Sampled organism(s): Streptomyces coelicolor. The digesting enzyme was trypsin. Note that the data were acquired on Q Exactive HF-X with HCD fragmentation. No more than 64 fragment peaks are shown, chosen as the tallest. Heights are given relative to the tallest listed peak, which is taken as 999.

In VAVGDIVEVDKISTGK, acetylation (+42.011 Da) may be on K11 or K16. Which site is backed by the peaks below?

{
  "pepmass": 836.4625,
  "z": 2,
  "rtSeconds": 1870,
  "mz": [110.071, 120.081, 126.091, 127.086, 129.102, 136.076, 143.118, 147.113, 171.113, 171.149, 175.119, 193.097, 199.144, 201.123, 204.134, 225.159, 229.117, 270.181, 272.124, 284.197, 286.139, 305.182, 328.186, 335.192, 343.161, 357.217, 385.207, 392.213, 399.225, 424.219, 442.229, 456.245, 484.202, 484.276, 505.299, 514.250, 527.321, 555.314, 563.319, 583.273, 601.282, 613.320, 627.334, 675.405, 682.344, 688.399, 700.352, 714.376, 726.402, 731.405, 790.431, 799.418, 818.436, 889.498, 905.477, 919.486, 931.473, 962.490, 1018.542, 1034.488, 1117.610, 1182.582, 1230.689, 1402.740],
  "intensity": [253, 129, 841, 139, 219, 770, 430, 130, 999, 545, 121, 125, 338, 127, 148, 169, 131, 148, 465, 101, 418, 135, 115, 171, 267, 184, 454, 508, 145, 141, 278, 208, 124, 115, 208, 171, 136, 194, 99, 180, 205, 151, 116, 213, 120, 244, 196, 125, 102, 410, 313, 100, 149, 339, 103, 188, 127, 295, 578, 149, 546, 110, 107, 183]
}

Site = K11; peptide = VAVGDIVEVDK[Acetyl]ISTGK. Compatible with y2 at 204.134, y4 at 392.213 and y5 at 505.299: K11. Not compatible: K16.

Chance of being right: 0.99
Peaks accounted for:
171.113  b2
126.091  immonium K(ac)-NH3
1018.542  y9
1117.610  y10
392.213  y4
272.124  int(VGD)
385.207  int(VDK[Acetyl])
143.118  a2
286.139  int(GDI)
889.498  y8
790.431  y7
442.229  b5
343.161  int(AVGD)
129.102  y1-H2O
675.405  y6
505.299  y5
555.314  b6
1402.740  y13
514.250  int(EVDK[Acetyl])
204.134  y2
270.181  b3
399.225  int(DK[Acetyl]I)
424.219  b5-H2O
527.321  a6
305.182  y3
147.113  y1
328.186  int(DIV)
1230.689  y11